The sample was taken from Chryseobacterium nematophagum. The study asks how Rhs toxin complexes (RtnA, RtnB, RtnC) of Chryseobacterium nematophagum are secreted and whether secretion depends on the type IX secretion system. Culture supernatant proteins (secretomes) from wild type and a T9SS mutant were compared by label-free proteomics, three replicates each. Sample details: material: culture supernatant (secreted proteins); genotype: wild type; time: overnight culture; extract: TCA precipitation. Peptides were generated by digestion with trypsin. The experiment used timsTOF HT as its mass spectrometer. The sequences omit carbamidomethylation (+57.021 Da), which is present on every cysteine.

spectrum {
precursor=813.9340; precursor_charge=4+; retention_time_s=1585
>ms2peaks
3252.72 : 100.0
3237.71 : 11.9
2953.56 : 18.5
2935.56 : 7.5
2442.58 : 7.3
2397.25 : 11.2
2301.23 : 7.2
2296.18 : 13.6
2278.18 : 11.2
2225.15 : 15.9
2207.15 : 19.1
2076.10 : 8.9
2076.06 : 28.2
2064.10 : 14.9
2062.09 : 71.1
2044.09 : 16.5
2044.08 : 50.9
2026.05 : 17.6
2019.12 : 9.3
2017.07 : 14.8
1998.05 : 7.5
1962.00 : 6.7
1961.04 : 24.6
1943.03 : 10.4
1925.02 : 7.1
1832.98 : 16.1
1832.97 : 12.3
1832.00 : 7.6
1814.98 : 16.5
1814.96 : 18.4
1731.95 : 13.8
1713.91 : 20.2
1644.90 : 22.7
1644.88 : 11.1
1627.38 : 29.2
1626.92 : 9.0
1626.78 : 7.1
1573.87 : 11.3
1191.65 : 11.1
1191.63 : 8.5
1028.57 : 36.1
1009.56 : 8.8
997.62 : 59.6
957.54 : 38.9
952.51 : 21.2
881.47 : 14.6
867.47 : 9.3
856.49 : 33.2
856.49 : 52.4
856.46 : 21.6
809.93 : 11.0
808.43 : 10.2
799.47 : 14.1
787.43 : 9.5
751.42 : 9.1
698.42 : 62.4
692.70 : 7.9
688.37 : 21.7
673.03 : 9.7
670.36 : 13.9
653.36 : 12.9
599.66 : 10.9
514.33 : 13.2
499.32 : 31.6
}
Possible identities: {"VAEPVKQEAPKPVEAASTQTYATGTPSPAAKK": 0.99}
Modifications: none; Formula: C143H234N38O48; Matched intensity: 62%; Bond coverage: 16 of 31; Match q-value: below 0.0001; Source protein: Dihydrolipoyllysine-residue succinyltransferase component of 2-oxoglutarate dehydrogenase complex (D1632_12020, A0A3M7L6J6); Species: Chryseobacterium nematophagum; Observed mass: 3251.707 Da
Matched peaks:
m/z 514.33: y5
m/z 698.42: y7
m/z 799.47: y8
m/z 856.49: y9
m/z 957.54: y10
m/z 1028.57: y11
m/z 1191.63: y12
m/z 2076.06: y21
m/z 692.70: y21^3
m/z 2301.23: y23
m/z 2953.56: y29
m/z 881.47: b8
m/z 952.51: b9
m/z 1573.87: b15
m/z 787.43: b15^2
m/z 1644.90: b16
m/z 1731.95: b17
m/z 1832.97: b18
m/z 1961.04: b19
m/z 2062.09: b20
m/z 2225.15: b21
m/z 2296.18: b22
m/z 2397.25: b23
m/z 1962.00: y20-NH3
m/z 2935.56: y29-H2O
m/z 1713.91: b17-H2O
m/z 1814.96: b18-H2O
m/z 1943.03: b19-H2O
m/z 2044.08: b20-H2O
m/z 2207.15: b21-H2O
m/z 2278.18: b22-H2O
m/z 3252.72: precursor
m/z 653.36: internal-PVKQEA